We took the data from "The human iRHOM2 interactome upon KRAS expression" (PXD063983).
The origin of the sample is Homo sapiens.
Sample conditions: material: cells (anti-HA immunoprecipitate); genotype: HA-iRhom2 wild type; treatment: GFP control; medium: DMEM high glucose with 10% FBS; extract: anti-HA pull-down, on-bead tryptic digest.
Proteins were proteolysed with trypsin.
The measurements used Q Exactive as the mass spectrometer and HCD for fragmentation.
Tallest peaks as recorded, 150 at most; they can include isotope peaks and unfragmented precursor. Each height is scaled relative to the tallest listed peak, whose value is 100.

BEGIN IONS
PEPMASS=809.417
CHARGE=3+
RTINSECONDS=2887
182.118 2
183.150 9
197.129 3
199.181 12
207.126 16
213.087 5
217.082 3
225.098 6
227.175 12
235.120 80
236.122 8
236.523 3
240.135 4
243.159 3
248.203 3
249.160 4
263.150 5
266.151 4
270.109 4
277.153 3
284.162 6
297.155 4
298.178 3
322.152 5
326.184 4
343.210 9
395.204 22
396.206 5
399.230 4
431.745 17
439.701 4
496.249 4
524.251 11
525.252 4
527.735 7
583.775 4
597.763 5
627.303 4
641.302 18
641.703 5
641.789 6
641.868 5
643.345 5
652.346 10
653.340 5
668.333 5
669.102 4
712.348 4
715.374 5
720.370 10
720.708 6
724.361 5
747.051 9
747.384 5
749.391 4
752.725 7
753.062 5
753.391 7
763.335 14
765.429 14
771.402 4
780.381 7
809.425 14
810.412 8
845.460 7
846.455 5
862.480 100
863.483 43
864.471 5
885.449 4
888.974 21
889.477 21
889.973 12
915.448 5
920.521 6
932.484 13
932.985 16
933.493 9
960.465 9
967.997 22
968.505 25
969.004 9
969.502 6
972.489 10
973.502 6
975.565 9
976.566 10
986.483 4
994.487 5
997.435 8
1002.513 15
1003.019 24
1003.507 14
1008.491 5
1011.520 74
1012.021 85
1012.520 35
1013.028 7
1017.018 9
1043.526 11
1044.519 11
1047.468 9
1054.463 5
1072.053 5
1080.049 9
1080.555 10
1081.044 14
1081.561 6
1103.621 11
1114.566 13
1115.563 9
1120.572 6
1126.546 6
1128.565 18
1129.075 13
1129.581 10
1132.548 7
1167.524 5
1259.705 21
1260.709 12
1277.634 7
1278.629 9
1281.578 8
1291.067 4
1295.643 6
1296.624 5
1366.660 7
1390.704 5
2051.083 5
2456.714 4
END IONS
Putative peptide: GIPHSASPVSPDGVQIPLKEYGR + a sodium ion in place of a proton (+21.982 Da) (site open) (0.90)
From protein: Inactive rhomboid protein 2 (RHBDF2, Q6PJF5) | Protein positions: 319-341 | Species: Homo sapiens | Neutral mass: 2425.229 Da
Peak identities: 395.204 (y3 +YGR); 524.251 (y4 +E); 652.346 (y5 +K); 765.429 (y6 +L); 862.480 (y7 +P); 431.745 (y7 2+); 975.565 (y8 +I); 1103.621 (y9 +Q); 1259.705 (y11 +GV); 888.974 (y16 2+); 932.484 (y17 2+ +S); 967.997 (y18 2+ +A); 1011.520 (y19 2+ +S); 1080.049 (y20 2+ +H); 720.370 (y20 3+); 1128.565 (y21 2+ +P); 752.725 (y21 3+); 845.460 (y7-NH3); 1002.513 (y19-H2O 2+); 1003.019 (y19-NH3 2+); 809.425 (precursor 3+); 197.129 (PV internal); 207.126 (PH-CO internal); 225.098 (HS internal); 235.120 (PH internal); 266.151 (SPV-H2O internal); 284.162 (SPV internal); 322.152 (PHS internal); 236.122 (PH internal M+1); 396.206 (y3 M+1); 525.252 (y4 M+1); 720.708 (y20 3+ M+1); 753.062 (y21 3+ M+1); 753.391 (y21 3+ M+2); 863.483 (y7 M+1); 889.477 (y16 2+ M+1); 889.973 (y16 2+ M+2); 932.985 (y17 2+ M+1); 933.493 (y17 2+ M+2); 968.505 (y18 2+ M+1); 969.004 (y18 2+ M+2); 969.502 (y18 2+ M+3); 976.566 (y8 M+1); 1012.021 (y19 2+ M+1); 1012.520 (y19 2+ M+2); 1013.028 (y19 2+ M+3); 1080.555 (y20 2+ M+1); 1129.075 (y21 2+ M+1); 1129.581 (y21 2+ M+2); 1260.709 (y11 M+1)